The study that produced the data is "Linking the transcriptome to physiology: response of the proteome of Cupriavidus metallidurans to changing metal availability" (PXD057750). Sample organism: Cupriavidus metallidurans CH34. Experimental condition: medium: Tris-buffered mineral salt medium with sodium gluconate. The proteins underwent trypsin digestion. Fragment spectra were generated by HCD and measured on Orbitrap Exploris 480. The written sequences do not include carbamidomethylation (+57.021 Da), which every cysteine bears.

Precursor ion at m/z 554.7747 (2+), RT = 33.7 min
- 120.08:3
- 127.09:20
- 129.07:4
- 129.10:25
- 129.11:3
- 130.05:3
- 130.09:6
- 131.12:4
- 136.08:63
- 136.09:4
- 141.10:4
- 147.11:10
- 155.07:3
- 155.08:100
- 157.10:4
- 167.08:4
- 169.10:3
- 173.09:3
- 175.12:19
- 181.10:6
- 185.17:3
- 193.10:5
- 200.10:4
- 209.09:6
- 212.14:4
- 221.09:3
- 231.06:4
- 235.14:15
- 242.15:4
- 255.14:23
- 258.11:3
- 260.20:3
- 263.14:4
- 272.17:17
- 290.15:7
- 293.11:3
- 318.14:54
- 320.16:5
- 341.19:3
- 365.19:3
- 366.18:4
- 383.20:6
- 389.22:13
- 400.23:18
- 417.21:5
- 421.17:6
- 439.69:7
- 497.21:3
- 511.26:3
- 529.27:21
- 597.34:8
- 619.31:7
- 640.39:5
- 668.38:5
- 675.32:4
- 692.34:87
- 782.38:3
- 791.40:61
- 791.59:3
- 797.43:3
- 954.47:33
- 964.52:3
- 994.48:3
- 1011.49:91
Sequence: PGYVYEQPR, near certain
Theoretical neutral mass: 1107.5349 Da | Explained intensity: 79% | From protein: Uncharacterized protein (Rmet_2242, Q1LL55) | Protein positions: 83-91 | Stretches of unproven order: none
Peaks accounted for: a2+ 127.09; imm R 129.11; imm Y 136.08; b2+ 155.08; y1+ 175.12; internal-GY-CO 193.10; internal-GY 221.09; internal-YV-CO 235.14; y2-NH3+ 255.14; internal-EQ 258.11; internal-YV 263.14; y2+ 272.17; a3+ 290.15; internal-YE 293.11; b3+ 318.14; internal-GYV 320.16; y3-NH3+ 383.20; a4+ 389.22; y3+ 400.23; b4+ 417.21; internal-YEQ 421.17; y4+ 529.27; y5+ 692.34; y6+ 791.40; y7+ 954.47; y8+ 1011.49